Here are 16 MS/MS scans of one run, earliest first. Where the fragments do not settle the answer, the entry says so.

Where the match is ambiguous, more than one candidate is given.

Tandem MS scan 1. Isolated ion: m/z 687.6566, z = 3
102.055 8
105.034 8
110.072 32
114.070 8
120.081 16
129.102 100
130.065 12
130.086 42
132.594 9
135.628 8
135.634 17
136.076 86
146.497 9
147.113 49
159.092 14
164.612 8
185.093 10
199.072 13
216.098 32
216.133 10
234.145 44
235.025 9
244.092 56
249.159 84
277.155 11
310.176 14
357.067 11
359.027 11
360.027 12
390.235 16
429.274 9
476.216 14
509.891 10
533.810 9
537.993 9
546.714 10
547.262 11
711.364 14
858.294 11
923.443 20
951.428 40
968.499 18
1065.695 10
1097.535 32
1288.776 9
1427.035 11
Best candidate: NEVHEREGWPDSAYGVSK picked at isotope +1 (confidence 90%)
Interpreted peaks: y1 147.113 | y2 234.145 | y4 390.235 | y5²⁺ 277.155 | y7 711.364 | y9 923.443 | b2 244.092 | b8 951.428 | b8²⁺ 476.216 | y1-H2O 129.102 | y1-NH3 130.086 | y2-H2O 216.133 | a2 216.098 | imm(E) 102.055 | imm(H) 110.072 | imm(Y) 136.076 | imm(W) 159.092

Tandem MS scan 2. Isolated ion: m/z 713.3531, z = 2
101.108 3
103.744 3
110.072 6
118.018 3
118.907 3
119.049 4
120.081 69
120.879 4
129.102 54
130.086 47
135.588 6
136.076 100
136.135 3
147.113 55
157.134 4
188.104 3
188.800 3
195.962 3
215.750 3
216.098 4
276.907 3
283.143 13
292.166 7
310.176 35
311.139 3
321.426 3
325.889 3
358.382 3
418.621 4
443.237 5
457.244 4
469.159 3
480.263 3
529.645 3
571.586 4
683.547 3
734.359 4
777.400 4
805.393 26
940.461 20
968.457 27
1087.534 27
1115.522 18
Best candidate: NTARQYAYFYK picked at isotope +1 (confidence 99%)
Interpreted peaks: y1 147.113 | y2 310.176 | y3 457.244 | b2 216.098 | b4 443.237 | b6 734.359 | b7 805.393 | b8 968.457 | b9 1115.522 | y1-H2O 129.102 | y1-NH3 130.086 | y2-H2O 292.166 | a2 188.104 | a7 777.400 | a8 940.461 | a9 1087.534 | internal YF-CO 283.143 | internal YF 311.139 | imm(K) 101.108 | imm(F) 120.081 | imm(Y) 136.076

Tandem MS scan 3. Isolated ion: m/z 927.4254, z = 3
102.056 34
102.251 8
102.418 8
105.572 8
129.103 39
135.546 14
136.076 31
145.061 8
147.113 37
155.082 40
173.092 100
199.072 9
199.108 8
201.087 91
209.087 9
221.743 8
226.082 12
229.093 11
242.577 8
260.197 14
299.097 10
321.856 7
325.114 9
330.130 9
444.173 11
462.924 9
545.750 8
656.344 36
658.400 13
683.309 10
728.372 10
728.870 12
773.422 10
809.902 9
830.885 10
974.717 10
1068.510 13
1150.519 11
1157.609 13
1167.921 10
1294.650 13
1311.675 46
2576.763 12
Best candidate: AEENNSGVESSGYGSPGPTWDRGANLK picked at isotope +1 (confidence 90%)
Interpreted peaks: y1 147.113 | y2 260.197 | y6 658.400 | y7 773.422 | y10 1157.609 | y12 1311.675 | y12²⁺ 656.344 | y14²⁺ 728.372 | y15²⁺ 809.902 | b2 201.087 | b3 330.130 | b4 444.173 | y1-H2O 129.103 | y12-NH3 1294.650 | a2 173.092 | internal SG 145.061 | internal PG 155.082 | internal PT 199.108 | internal NN 229.093 | imm(E) 102.056 | imm(Y) 136.076 | y14²⁺ isotope 728.870

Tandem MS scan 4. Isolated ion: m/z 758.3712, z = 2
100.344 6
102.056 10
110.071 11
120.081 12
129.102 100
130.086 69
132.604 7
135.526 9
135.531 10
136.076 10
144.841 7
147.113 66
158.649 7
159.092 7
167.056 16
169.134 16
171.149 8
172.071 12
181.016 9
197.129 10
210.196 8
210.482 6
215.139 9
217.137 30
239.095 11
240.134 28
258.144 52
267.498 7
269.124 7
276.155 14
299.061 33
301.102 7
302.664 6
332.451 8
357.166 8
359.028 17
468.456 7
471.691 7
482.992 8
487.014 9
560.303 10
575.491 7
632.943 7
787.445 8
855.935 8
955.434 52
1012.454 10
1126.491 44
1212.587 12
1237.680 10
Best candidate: LMERYFDGNLEK picked at isotope +1 (confidence 90%)
Interpreted peaks: y1 147.113 | y2 276.155 | y5 560.303 | b7 955.434 | b8 1012.454 | b9 1126.491 | y1-H2O 129.102 | y1-NH3 130.086 | y2-H2O 258.144 | a2 217.137 | internal GN 172.071 | imm(E) 102.056 | imm(F) 120.081 | imm(Y) 136.076

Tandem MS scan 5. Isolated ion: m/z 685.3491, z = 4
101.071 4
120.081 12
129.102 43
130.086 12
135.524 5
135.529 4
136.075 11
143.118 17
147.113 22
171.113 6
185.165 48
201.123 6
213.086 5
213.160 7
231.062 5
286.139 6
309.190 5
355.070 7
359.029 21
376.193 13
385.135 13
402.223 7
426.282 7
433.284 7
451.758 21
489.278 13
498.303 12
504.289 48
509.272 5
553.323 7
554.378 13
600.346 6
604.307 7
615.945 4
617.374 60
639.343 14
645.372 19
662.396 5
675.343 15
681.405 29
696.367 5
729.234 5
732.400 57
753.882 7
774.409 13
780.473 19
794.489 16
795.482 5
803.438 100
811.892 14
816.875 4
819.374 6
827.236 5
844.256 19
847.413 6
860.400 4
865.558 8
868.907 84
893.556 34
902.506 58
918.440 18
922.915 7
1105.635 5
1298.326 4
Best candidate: VLGRKPELPDGDNDDDVVADISNRK picked at isotope +1 (confidence 99%)
Interpreted peaks: y1 147.113 | y4 504.289 | y5 617.374 | y5²⁺ 309.190 | y6 732.400 | y7 803.438 | y7²⁺ 402.223 | y8 902.506 | y8²⁺ 451.758 | y15²⁺ 816.875 | y17²⁺ 922.915 | b2 213.160 | b4 426.282 | b5 554.378 | b7 780.473 | b8 893.556 | b10 1105.635 | b10²⁺ 553.323 | b12²⁺ 639.343 | b13²⁺ 696.367 | b14²⁺ 753.882 | b16²⁺ 868.907 | b17²⁺ 918.440 | y1-H2O 129.102 | y1-NH3 130.086 | y5-NH3 600.346 | b16-NH3²⁺ 860.400 | a2 185.165 | a8 865.558 | internal LG-CO 143.118 | internal LG 171.113 | internal IS 201.123 | internal PD 213.086 | internal DD 231.062 | internal VAD 286.139 | internal PDGD 385.135

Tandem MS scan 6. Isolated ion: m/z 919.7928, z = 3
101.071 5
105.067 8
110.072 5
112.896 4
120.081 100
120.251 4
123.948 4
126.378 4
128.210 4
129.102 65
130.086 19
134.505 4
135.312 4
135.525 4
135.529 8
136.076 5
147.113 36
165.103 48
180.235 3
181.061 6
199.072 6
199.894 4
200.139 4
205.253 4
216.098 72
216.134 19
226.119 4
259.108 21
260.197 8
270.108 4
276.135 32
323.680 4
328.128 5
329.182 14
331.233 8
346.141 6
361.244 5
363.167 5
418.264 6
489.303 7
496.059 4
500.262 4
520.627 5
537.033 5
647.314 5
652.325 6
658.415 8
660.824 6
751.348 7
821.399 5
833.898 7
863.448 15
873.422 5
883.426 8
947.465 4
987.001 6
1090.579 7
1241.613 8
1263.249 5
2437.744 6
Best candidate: FQSKYEPRFHVMDVQGSTEASAIK picked at isotope +2 (confidence 90%)
Interpreted peaks: y1 147.113 | y2 260.197 | y3 331.233 | y4 418.264 | y5 489.303 | y9 863.448 | y11 1090.579 | y18²⁺ 987.001 | b2 276.135 | b3 363.167 | b10²⁺ 660.824 | y1-H2O 129.102 | y1-NH3 130.086 | b2-NH3 259.108 | b3-NH3 346.141 | internal QS 216.098 | internal SK 216.134 | imm(Q) 101.071 | imm(H) 110.072 | imm(F) 120.081 | imm(Y) 136.076

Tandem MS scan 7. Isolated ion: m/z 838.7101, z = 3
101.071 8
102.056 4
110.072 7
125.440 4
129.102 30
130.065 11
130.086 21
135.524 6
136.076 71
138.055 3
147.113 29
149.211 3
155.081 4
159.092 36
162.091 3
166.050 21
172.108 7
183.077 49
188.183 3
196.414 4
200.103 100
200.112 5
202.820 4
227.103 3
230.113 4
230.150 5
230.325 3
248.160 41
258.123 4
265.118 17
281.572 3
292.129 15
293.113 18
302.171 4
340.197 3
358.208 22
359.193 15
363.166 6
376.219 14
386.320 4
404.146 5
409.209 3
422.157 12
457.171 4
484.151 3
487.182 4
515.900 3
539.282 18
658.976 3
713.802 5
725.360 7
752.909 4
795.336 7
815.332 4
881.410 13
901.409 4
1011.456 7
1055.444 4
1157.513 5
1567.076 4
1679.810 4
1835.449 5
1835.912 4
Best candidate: AQYEEMANHSRAEAEAWYQTK picked at isotope +1 (confidence 90%)
Interpreted peaks: y1 147.113 | y2 248.160 | y3 376.219 | y4 539.282 | y5 725.360 | y15²⁺ 881.410 | y17²⁺ 1011.456 | y19²⁺ 1157.513 | b2 200.103 | b3 363.166 | y1-H2O 129.102 | y1-NH3 130.086 | y2-H2O 230.150 | y3-H2O 358.208 | y3-NH3 359.193 | b2-NH3 183.077 | a2 172.108 | internal QT 230.113 | internal AW 258.123 | internal YE-CO 265.118 | internal QY 292.129 | internal YE 293.113 | internal YEE-H2O 404.146 | internal YEE 422.157 | imm(Q) 101.071 | imm(E) 102.056 | imm(H) 110.072 | imm(Y) 136.076 | imm(W) 159.092

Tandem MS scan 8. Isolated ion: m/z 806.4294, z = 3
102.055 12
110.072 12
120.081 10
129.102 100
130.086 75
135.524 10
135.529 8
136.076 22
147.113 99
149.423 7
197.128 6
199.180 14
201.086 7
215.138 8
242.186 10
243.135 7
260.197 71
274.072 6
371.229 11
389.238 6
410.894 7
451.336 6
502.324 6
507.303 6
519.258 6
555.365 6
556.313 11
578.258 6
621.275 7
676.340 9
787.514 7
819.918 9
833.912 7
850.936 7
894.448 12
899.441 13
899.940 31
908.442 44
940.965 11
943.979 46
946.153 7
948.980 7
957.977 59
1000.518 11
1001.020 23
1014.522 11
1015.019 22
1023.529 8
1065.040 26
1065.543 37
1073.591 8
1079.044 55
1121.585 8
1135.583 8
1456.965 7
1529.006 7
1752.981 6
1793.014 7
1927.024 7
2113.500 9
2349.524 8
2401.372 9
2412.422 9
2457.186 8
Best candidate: LLTARHFRDEELSC(+57.02)SVLELK picked at isotope +1 (confidence 85%)
Interpreted peaks: y1 147.113 | y2 260.197 | y3 389.238 | y4 502.324 | b5 555.365 | b15²⁺ 908.442 | b16²⁺ 957.977 | b17²⁺ 1014.522 | b18²⁺ 1079.044 | b19²⁺ 1135.583 | y1-H2O 129.102 | y1-NH3 130.086 | y2-H2O 242.186 | y3-H2O 371.229 | b11-NH3²⁺ 676.340 | b15-H2O²⁺ 899.441 | b15-NH3²⁺ 899.940 | b16-H2O²⁺ 948.980 | a2 199.180 | internal LT-H2O 197.128 | internal LT 215.138 | internal EL 243.135 | imm(E) 102.055 | imm(H) 110.072 | imm(F) 120.081 | b17²⁺ isotope 1015.019

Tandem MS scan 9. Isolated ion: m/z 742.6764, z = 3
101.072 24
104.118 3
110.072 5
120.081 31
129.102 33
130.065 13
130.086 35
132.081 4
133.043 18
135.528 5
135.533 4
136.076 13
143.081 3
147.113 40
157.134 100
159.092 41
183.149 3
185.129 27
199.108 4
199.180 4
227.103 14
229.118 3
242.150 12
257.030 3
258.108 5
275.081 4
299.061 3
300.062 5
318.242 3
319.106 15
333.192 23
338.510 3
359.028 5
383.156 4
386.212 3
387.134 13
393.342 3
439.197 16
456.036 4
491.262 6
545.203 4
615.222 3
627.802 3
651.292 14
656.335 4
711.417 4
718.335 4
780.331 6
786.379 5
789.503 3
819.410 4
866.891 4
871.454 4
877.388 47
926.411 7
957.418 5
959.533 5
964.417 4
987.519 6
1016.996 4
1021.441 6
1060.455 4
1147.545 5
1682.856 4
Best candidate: ALQELREFC(+57.02)NSPEC(+57.02)SAWK picked at isotope +1 (confidence 85%); or ALQELREFC(+57.02)N(+0.98)SPEC(+57.02)SAWK (confidence 15%)
The 1 Da shift has two readings: isotope or deamidation.
Interpreted peaks, taking the likeliest candidate: y1 147.113 | y2 333.192 | y4 491.262 | y5 651.292 | y6 780.331 | y7 877.388 | y7²⁺ 439.197 | y8 964.417 | b2 185.129 | b6 711.417 | b8 987.519 | y1-H2O 129.102 | y1-NH3 130.086 | y9-H2O 1060.455 | a2 157.134 | a8 959.533 | internal PE-CO 199.108 | internal PE 227.103 | internal LQ 242.150 | internal QE 258.108 | internal C(+57.02)N 275.081 | internal C(+57.02)SA 319.106 | internal PEC(+57.02) 387.134 | internal PEC(+57.02)SA 545.203 | imm(Q) 101.072 | imm(F) 120.081 | imm(C(cam)) 133.043 | imm(W) 159.092

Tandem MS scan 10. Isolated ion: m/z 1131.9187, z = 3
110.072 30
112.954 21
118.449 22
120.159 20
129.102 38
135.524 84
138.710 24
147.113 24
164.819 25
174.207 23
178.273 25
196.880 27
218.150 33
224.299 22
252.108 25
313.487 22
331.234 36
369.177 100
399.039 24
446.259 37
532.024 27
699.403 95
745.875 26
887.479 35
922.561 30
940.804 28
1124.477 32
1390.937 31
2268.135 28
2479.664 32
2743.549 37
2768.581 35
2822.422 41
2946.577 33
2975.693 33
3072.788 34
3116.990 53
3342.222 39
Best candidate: KNHEEEITALRSQVGGQVSVEVDSTPGVDLAK picked at isotope +1 (confidence 60%)
Interpreted peaks: y1 147.113 | y2 218.150 | y3 331.234 | y4 446.259 | y7 699.403 | y9 887.479 | y1-H2O 129.102 | internal PGVD 369.177 | imm(H) 110.072

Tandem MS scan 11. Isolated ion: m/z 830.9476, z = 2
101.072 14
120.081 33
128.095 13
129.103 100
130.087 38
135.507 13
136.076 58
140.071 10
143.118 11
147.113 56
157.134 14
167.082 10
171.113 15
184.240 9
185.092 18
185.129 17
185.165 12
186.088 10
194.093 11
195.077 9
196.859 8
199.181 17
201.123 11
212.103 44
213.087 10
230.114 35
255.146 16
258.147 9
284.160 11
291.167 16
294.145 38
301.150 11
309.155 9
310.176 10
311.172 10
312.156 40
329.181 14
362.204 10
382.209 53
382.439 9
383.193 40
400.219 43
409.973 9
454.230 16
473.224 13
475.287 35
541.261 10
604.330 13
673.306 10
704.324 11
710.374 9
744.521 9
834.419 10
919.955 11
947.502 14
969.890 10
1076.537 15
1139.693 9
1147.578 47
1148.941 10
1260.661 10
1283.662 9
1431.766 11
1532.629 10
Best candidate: QTVAIAELTEELQSK picked at isotope +1 (confidence 99%)
Interpreted peaks: y1 147.113 | y3 362.204 | y4 475.287 | y5 604.330 | y7 834.419 | y8 947.502 | y9 1076.537 | y10 1147.578 | y11 1260.661 | b2 230.114 | b3 329.181 | b4 400.219 | y1-H2O 129.103 | y1-NH3 130.087 | b2-H2O 212.103 | b2-NH3 213.087 | b3-H2O 311.172 | b3-NH3 312.156 | b4-H2O 382.209 | b4-NH3 383.193 | a1 101.072 | internal VA-CO 143.118 | internal AI-CO 157.134 | internal VA 171.113 | internal AI 185.129 | internal TV 201.123 | internal ELTE 473.224

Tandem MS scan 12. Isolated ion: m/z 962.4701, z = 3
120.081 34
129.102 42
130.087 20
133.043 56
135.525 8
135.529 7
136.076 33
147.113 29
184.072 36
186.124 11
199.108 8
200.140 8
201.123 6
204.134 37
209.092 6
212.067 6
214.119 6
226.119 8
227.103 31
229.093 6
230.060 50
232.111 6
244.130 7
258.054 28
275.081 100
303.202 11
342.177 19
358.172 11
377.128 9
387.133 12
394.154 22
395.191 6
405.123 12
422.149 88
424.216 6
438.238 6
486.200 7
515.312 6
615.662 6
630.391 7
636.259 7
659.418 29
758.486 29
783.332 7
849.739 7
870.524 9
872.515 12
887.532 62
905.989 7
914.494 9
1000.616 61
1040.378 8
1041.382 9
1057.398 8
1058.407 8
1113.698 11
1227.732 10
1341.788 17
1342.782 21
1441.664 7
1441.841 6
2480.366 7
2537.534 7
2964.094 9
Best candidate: C(+57.02)NFYDNKDPEC(+57.02)VNNLLEVSRIVGK picked at isotope +2 (confidence 70%); or C(+57.02)NFYDNKDPEC(+57.02)VN(+0.98)NLLEVSRIVGK picked at isotope +1 (confidence 25%)
The 1 Da shift has two readings: isotope or deamidation.
Interpreted peaks, taking the likeliest candidate: y1 147.113 | y2 204.134 | y3 303.202 | y6 659.418 | y7 758.486 | y8 887.532 | y9 1000.616 | y10 1113.698 | y11 1227.732 | y12 1341.788 | b2 275.081 | b3 422.149 | b8 1057.398 | y1-H2O 129.102 | y1-NH3 130.087 | y2-H2O 186.124 | b2-NH3 258.054 | b3-NH3 405.123 | b8-NH3 1040.378 | a1 133.043 | a3 394.154 | internal PE-CO 199.108 | internal PE-H2O 209.092 | internal VN 214.119 | internal PE 227.103 | internal NN 229.093 | internal KD 244.130 | internal NNL 342.177 | internal DNK 358.172 | internal PEC(+57.02) 387.133 | internal PEC(+57.02)V 486.200 | imm(F) 120.081 | imm(Y) 136.076 | b8-NH3 isotope 1041.382 | b8 isotope 1058.407 | y12 isotope 1342.782

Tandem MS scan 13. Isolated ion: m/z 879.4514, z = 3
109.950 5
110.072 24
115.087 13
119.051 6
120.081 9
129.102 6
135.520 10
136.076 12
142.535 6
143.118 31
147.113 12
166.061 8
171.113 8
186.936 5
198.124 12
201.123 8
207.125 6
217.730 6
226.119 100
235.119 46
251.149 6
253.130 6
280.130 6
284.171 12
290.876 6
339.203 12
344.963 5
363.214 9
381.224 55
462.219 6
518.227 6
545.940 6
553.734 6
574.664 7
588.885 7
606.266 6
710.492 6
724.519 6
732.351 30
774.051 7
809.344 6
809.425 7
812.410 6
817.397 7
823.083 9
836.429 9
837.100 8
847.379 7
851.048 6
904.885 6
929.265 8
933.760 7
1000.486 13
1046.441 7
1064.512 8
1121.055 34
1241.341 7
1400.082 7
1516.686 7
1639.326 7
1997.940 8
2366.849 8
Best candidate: AVPQLQGYLRSQFSLTN(+0.98)GMYPHK (confidence 90%)
Interpreted peaks: y1 147.113 | y2 284.171 | y3 381.224 | y6 732.351 | y7 847.379 | y17²⁺ 1000.486 | y18²⁺ 1064.512 | y19²⁺ 1121.055 | b2 171.113 | y1-H2O 129.102 | y3-H2O 363.214 | a2 143.118 | internal PQL 339.203 | imm(H) 110.072 | imm(F) 120.081 | imm(Y) 136.076

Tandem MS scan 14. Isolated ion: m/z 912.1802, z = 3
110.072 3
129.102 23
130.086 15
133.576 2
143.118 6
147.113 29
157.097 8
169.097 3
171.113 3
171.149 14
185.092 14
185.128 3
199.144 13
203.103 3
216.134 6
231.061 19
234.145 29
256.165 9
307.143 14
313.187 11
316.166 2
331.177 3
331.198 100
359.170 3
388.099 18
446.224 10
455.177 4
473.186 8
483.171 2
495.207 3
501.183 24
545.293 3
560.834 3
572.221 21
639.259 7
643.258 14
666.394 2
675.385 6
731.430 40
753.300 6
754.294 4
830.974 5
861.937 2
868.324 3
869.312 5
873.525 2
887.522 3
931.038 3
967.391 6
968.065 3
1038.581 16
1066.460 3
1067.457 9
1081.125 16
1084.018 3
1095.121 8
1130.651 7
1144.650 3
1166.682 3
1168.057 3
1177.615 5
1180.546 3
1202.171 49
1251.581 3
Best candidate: GLIPREQGLRLLDAQLSTGGIVDPSK picked at isotope +1 (confidence 99%)
Interpreted peaks: y1 147.113 | y2 234.145 | y3 331.198 | y4 446.224 | y5 545.293 | b2 171.113 | b6 666.394 | b10²⁺ 560.834 | b13²⁺ 731.430 | b15²⁺ 830.974 | b16²⁺ 887.522 | b17²⁺ 931.038 | b20²⁺ 1038.581 | b21²⁺ 1095.121 | b22²⁺ 1144.650 | b23²⁺ 1202.171 | y1-H2O 129.102 | y1-NH3 130.086 | y2-H2O 216.134 | y3-H2O 313.187 | y3-H2O²⁺ 157.097 | a2 143.118 | internal PS 185.092

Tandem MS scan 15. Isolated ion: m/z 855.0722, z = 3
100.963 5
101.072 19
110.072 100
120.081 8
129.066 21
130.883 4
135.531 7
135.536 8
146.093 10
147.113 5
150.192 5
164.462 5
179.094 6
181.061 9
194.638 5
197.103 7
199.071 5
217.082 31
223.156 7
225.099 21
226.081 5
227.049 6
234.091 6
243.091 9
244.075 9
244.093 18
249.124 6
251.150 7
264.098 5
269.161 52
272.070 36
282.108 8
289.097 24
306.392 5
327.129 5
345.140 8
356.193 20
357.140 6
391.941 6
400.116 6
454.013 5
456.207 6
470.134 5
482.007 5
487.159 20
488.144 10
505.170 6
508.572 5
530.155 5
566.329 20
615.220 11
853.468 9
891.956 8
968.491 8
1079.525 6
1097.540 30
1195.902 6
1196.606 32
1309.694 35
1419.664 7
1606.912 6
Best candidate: QC(+57.02)TDQFGTDTVLVEDRMPLSHL picked at isotope +1 (confidence 99%)
Interpreted peaks: y2 269.161 | y3 356.193 | y5 566.329 | y7 853.468 | y8 968.491 | y9 1097.540 | y10 1196.606 | y11 1309.694 | y16²⁺ 891.956 | b2 289.097 | b4 505.170 | y2-H2O 251.150 | y9-H2O 1079.525 | b2-NH3 272.070 | b4-H2O 487.159 | b4-NH3 488.144 | b5-H2O 615.220 | a1 101.072 | internal SH-CO 197.103 | internal TD-H2O 199.071 | internal TD 217.082 | internal SH 225.099 | internal DQ 244.093 | internal TDQ-H2O 327.129 | internal TDQ 345.140 | imm(H) 110.072 | imm(F) 120.081

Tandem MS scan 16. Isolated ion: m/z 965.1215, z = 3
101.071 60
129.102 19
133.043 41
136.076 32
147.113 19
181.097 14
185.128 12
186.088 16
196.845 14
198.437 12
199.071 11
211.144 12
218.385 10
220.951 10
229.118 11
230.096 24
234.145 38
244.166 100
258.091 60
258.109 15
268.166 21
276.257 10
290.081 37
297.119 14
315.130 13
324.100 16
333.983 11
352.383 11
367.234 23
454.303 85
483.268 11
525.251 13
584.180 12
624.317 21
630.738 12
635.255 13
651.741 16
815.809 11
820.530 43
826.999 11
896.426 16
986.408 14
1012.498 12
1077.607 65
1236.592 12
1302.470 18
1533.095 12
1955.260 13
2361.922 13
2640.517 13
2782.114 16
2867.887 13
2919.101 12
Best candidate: YC(+57.02)LREC(+57.02)MC(+57.02)EVEGQVPC(+57.02)PGLVPLPK picked at isotope +2 (confidence 90%)
Interpreted peaks: y1 147.113 | y2 244.166 | y4 454.303 | y8 820.530 | y10 1077.607 | b2 324.100 | b9 1302.470 | b9²⁺ 651.741 | y1-H2O 129.102 | internal PGL 268.166 | internal EGQ-H2O 297.119 | internal EGQ 315.130 | internal PGLV 367.234 | internal PC(+57.02)PGL 525.251 | internal PC(+57.02)PGLV 624.317 | imm(Q) 101.071 | imm(C(cam)) 133.043 | imm(Y) 136.076

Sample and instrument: Taxon: Mus musculus. Sample conditions: fraction: SAX fraction pH 3. Enzymatic digestion was performed using trypsin. Acquired with HCD fragmentation.